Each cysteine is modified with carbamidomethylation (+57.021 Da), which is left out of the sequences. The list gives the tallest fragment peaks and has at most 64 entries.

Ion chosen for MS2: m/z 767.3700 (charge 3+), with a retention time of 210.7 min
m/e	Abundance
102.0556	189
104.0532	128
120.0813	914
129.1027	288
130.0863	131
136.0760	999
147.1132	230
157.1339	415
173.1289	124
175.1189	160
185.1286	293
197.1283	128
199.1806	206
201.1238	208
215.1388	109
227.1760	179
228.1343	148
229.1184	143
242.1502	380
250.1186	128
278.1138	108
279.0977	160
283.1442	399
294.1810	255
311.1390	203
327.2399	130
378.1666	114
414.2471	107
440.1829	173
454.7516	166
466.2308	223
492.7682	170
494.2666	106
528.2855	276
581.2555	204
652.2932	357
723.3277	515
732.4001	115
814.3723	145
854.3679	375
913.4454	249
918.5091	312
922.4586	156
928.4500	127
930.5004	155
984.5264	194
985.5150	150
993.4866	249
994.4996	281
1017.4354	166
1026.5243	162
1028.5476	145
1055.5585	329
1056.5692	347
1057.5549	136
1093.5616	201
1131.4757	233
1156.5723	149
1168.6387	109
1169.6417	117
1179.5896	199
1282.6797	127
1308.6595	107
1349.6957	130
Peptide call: FPNRLNLEAINYMAADGDFK with an M+1 precursor
Probability: 75%
Next best: FPNRLNLEAIN[+0.9840]YMAADGDFK - 10%
Deamidation and a 13C precursor both add about 1 Da.
From protein: Galectin-1 (LGALS1, P09382); Protein positions: 109-128; Organism: Homo sapiens
Fragment annotation, assuming the first:
mz,ion
147.1132,y1
294.1810,y2
466.2308,y4
581.2555,y5
652.2932,y6
723.3277,y7
854.3679,y8
1017.4354,y9
1131.4757,y10
984.5264,b8
492.7682,b8++
1055.5585,b9
528.2855,b9++
1168.6387,b10
1282.6797,b11
129.1027,y1-H2O
130.0863,y1-NH3
228.1343,LN internal
250.1186,NY-CO internal
278.1138,NY internal
102.0556,imm E
104.0532,imm M
120.0813,imm F
136.0760,imm Y
1056.5692,b9 iso1
1169.6417,b10 iso1
Looks chimeric with: AIGLSVADLAESIM[+15.9949]K (2+), giving b2 185.1286, b3 242.1502, y4 494.2666, y8 922.4586, y9 993.4866, y11 1179.5896, y13 1349.6957

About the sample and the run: Material from Homo sapiens was analysed. Experimental condition: material: cells; extract: HLA class I bound peptides (immunoprecipitation); fraction: SCX fraction 2. Fragmentation by HCD.